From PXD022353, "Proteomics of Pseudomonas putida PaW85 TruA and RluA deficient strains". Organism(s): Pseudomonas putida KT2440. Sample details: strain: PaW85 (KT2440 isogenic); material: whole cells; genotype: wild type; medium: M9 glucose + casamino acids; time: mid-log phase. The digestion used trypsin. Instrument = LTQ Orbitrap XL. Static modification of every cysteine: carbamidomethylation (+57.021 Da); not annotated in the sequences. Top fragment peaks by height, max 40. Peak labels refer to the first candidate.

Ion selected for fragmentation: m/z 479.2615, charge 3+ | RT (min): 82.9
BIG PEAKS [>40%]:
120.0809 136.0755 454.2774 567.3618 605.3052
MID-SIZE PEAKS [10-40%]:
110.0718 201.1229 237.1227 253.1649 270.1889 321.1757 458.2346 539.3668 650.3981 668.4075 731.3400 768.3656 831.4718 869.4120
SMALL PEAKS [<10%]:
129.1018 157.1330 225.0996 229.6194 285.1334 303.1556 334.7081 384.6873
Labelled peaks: 321.1757 (y3); 458.2346 (y4); 229.6194 (y4 2+); 605.3052 (y5); 303.1556 (y5 2+); 768.3656 (y6); 384.6873 (y6 2+); 869.4120 (y7); 270.1889 (b2); 454.2774 (b4); 567.3618 (b5); 668.4075 (b6); 334.7081 (b6 2+); 831.4718 (b7); 129.1018 (y1-H2O); 253.1649 (b2-NH3); 650.3981 (b6-H2O); 539.3668 (a5); 201.1229 (internal SI); 225.0996 (internal HS); 285.1334 (internal FH); 110.0718 (imm. H); 120.0809 (imm. F); 136.0755 (imm. Y)
Peptide: IRPSITYFHSSK, very strong, 99%
Mods: none; Error: +0.5 ppm; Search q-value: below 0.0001; Organism: Pseudomonas putida; Residues the ladder does not order: I1-R2, P3-S4, S10-K12